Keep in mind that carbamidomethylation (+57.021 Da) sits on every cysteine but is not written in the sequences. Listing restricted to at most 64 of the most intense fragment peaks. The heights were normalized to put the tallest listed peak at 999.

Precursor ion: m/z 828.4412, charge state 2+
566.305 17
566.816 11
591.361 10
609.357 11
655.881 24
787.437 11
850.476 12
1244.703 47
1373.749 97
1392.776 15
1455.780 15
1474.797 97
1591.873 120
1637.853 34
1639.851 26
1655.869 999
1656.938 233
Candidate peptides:
1. SIKM[Oxidation]RLEKEIETY [0.90]
Modified residues: oxidation on M4
Molecular formula: C72H122N18O24S
Calculated mass: 1654.8600 Da
Intensity explained: 71%
Cleavages seen: 4 of 12
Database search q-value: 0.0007
Source protein: Keratin, type I cytoskeletal 9 (KRT9, P35527)
Position in protein: 442-454
Organism: Homo sapiens
Measured neutral mass: 1654.868 Da
Fragment annotation:
566.305 17 b9++
566.816 11 none
591.361 10 none
609.357 11 none
655.881 24 none
787.437 11 none
850.476 12 none
1244.703 47 b10+
1373.749 97 b11+
1392.776 15 none
1455.780 15 none
1474.797 97 b12+
1591.873 120 none
1637.853 34 none
1639.851 26 none
1655.869 999 prec+
1656.938 233 none

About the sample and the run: The material is from Arabidopsis thaliana. Proteins were subjected to digestion with chymotrypsin.